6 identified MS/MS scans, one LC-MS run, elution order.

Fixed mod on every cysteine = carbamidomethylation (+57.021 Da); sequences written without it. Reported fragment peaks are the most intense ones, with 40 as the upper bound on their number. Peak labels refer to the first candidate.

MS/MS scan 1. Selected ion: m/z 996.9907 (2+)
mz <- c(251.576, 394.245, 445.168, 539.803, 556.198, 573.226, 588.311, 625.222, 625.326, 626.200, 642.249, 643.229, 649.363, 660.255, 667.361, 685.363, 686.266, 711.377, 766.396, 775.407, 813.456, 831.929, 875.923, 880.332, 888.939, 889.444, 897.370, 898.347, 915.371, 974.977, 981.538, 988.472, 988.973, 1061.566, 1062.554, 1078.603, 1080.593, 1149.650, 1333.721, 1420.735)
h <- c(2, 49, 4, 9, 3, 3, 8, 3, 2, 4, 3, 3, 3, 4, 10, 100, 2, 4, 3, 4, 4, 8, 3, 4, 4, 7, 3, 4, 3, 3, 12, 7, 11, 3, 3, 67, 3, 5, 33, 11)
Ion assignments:
| m/z | ion |
|---|---|
| 588.311 | y5 |
| 685.363 | y6 |
| 813.456 | y7 |
| 981.538 | y9 |
| 1078.603 | y10 |
| 539.803 | y10++ |
| 1149.650 | y11 |
| 1333.721 | y13 |
| 667.361 | y13++ |
| 1420.735 | y14 |
| 831.929 | y16++ |
| 889.444 | y17++ |
| 445.168 | b4 |
| 573.226 | b5 |
| 660.255 | b6 |
| 915.371 | b9 |
| 1061.566 | y10-NH3 |
| 766.396 | y15-NH3++ |
| 556.198 | b5-NH3 |
| 642.249 | b6-H2O |
| 643.229 | b6-NH3 |
| 897.370 | b9-H2O |
| 898.347 | b9-NH3 |
| 988.472 | precursor-NH3++ |
| 394.245 | PPAK internal |
| 988.973 | precursor-NH3++ M+1 |
Peptide: TNN(deam)NQSPSAPPAKPPSTQR
Certainty: 0.85
Could also be: TN(deam)NNQSPSAPPAKPPSTQR [0.10]
The doubt is over which residue is modified.
Bond coverage: 11 of 18

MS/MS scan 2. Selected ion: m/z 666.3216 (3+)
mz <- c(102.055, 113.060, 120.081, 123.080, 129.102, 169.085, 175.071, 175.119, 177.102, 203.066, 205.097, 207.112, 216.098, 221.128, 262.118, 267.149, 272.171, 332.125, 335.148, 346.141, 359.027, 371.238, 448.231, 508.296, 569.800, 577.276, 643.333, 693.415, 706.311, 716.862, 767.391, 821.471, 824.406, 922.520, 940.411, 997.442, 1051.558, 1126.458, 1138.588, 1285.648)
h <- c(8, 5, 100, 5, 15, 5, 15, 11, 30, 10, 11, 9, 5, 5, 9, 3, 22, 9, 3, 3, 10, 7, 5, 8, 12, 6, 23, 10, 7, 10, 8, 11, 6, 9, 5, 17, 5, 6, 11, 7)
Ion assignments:
| m/z | ion |
|---|---|
| 175.119 | y1 |
| 272.171 | y2 |
| 371.238 | y3 |
| 508.296 | y4 |
| 693.415 | y6 |
| 821.471 | y8 |
| 922.520 | y9 |
| 1051.558 | y10 |
| 1138.588 | y11 |
| 569.800 | y11++ |
| 1285.648 | y12 |
| 643.333 | y12++ |
| 716.862 | y13++ |
| 767.391 | y14++ |
| 824.406 | y15++ |
| 203.066 | b2 |
| 332.125 | b3-H2O |
| 175.071 | a2 |
| 216.098 | NT internal |
| 262.118 | FN internal |
| 102.055 | imm(E) |
| 120.081 | imm(F) |
Peptide: DSFNTFFSETGAGKHVPR
Certainty: 0.99
Bond coverage: 14 of 17

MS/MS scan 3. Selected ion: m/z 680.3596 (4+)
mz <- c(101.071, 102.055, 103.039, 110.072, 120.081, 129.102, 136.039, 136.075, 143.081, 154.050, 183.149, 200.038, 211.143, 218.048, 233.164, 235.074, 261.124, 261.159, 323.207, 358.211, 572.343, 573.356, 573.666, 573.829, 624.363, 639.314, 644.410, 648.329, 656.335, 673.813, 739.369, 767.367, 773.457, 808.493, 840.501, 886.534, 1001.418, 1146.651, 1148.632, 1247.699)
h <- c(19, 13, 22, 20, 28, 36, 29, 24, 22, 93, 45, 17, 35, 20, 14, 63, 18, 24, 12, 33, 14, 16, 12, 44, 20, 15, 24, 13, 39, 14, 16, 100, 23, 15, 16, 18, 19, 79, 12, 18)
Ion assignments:
| m/z | ion |
|---|---|
| 644.410 | y6 |
| 773.457 | y7 |
| 886.534 | y8 |
| 1146.651 | y10 |
| 573.829 | y10++ |
| 1247.699 | y11 |
| 235.074 | b2 |
| 129.102 | y1-H2O |
| 323.207 | PPK internal |
| 358.211 | PLF internal |
| 572.343 | PLFLT internal |
| 101.071 | imm(Q) |
| 102.055 | imm(E) |
| 120.081 | imm(F) |
| 136.075 | imm(Y) |
Peptide: SM(ox)PPKGDSGQPLFLTPYIEAGKIQK
Certainty: 0.90
Bond coverage: 6 of 24

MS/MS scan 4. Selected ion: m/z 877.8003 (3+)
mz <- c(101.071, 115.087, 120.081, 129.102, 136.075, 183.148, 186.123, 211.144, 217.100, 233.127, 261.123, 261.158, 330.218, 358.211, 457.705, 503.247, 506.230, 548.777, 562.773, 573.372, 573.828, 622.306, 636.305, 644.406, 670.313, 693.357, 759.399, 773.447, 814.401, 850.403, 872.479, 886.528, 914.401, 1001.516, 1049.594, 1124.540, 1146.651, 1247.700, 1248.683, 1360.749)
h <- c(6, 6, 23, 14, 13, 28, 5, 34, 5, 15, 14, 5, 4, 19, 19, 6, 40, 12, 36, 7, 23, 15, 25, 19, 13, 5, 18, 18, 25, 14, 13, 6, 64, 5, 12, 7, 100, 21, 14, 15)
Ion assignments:
| m/z | ion |
|---|---|
| 573.372 | y5 |
| 644.406 | y6 |
| 773.447 | y7 |
| 886.528 | y8 |
| 1049.594 | y9 |
| 1146.651 | y10 |
| 573.828 | y10++ |
| 1247.700 | y11 |
| 914.401 | b9 |
| 457.705 | b9++ |
| 506.230 | b10++ |
| 1124.540 | b11 |
| 562.773 | b11++ |
| 636.305 | b12++ |
| 129.102 | y1-H2O |
| 850.403 | b9-CH4SO |
| 217.100 | a2 |
| 183.148 | PL-CO internal |
| 186.123 | KG internal |
| 211.144 | PL internal |
| 233.127 | PY-CO internal |
| 261.123 | PY internal |
| 261.158 | LF internal |
| 358.211 | PLF internal |
| 503.247 | PYIE internal |
| 101.071 | imm(Q) |
| 120.081 | imm(F) |
| 136.075 | imm(Y) |
Peptide: M(ox)PPKGDSGQPLFLTPYIEAGKIQK
Certainty: 0.90
Bond coverage: 11 of 23

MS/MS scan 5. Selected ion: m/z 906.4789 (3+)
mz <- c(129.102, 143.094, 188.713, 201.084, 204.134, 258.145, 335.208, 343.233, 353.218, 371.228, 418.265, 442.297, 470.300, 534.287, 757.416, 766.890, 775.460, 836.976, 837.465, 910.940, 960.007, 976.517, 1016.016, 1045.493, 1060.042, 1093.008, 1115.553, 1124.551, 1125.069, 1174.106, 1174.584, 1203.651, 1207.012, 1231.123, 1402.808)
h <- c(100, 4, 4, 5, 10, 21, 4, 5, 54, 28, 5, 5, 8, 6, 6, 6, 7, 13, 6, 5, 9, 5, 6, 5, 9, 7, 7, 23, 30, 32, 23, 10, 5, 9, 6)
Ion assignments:
| m/z | ion |
|---|---|
| 204.134 | y2 |
| 418.265 | y4 |
| 1402.808 | y13 |
| 836.976 | y17++ |
| 960.007 | y19++ |
| 1060.042 | y21++ |
| 1124.551 | y22++ |
| 1174.106 | y23++ |
| 258.145 | b2 |
| 371.228 | b3 |
| 470.300 | b4 |
| 1045.493 | b9 |
| 129.102 | y1-H2O |
| 1016.016 | y20-NH3++ |
| 1115.553 | y22-H2O++ |
| 353.218 | b3-H2O |
| 343.233 | a3 |
Peptide: (ac)-SKLVEAEMDGAAAAKQVMALKDTIGK
Certainty: 0.90
Bond coverage: 9 of 25

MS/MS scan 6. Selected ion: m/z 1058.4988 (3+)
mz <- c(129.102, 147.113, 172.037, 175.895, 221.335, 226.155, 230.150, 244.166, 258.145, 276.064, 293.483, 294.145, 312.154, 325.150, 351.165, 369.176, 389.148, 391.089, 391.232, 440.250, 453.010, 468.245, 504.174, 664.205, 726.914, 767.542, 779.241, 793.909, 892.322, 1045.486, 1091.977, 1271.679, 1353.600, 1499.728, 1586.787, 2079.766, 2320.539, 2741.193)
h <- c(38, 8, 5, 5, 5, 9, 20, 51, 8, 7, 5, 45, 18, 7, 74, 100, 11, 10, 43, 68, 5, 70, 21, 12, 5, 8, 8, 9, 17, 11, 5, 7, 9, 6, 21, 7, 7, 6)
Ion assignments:
| m/z | ion |
|---|---|
| 147.113 | y1 |
| 244.166 | y2 |
| 391.232 | y3 |
| 1271.679 | y10 |
| 793.909 | y13++ |
| 1045.486 | y17++ |
| 1353.600 | y22++ |
| 312.154 | b3 |
| 369.176 | b4 |
| 468.245 | b5 |
| 129.102 | y1-H2O |
| 226.155 | y2-H2O |
| 440.250 | y7-NH3++ |
| 294.145 | b3-H2O |
| 351.165 | b4-H2O |
| 258.145 | VTG internal |
| 276.064 | DC internal |
| 389.148 | DCL internal |
| 391.089 | DDC internal |
| 504.174 | LDDC internal |
Peptide: (pyro)-QVTGVLDDCLCDIDSIDNFNTYKIFPK
Certainty: 0.90
Bond coverage: 9 of 26

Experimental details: The specimen is from Homo sapiens. Fragment ions were generated by HCD.